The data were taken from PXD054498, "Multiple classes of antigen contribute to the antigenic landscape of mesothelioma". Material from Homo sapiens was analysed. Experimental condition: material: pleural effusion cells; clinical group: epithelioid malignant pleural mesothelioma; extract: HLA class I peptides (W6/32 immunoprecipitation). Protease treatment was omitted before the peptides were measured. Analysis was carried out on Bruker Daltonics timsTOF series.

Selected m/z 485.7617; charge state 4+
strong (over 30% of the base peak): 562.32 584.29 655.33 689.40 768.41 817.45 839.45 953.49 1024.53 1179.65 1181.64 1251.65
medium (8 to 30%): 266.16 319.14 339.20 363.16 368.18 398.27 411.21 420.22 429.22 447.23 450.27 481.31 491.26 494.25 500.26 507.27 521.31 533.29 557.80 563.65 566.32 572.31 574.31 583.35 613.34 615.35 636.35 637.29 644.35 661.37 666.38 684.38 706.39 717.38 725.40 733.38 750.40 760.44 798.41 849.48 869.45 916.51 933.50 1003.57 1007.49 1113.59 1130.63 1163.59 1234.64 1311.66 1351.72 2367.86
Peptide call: AYQKVVAGVANALAHKYH
Confidence: 99%
Other possibilities: -
Modified residues: none; Elemental formula: C89H138N26O23; Precursor mass error: -12.9 ppm; Share of listed intensity explained: 57%; Backbone bonds with an ion: 13 of 17; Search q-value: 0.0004
Ions assigned: 266.16 int(HK), 319.14 y2, 363.16 b3, 398.27 int(KVVA), 420.22 y7++, 429.22 y3-H2O, 447.23 y3, 450.27 int(LAHK), 491.26 b4, 500.26 int(AHKY), 562.32 y10++, 572.31 b5-H2O, 584.29 y4, 655.33 y5, 689.40 b6, 725.40 y14++, 760.44 b7, 768.41 y6, 817.45 b8, 839.45 y7, 916.51 b9, 953.49 y8, 1007.49 y9-NH3, 1024.53 y9, 1163.59 y11-NH3, 1234.64 y12-NH3, 1251.65 y12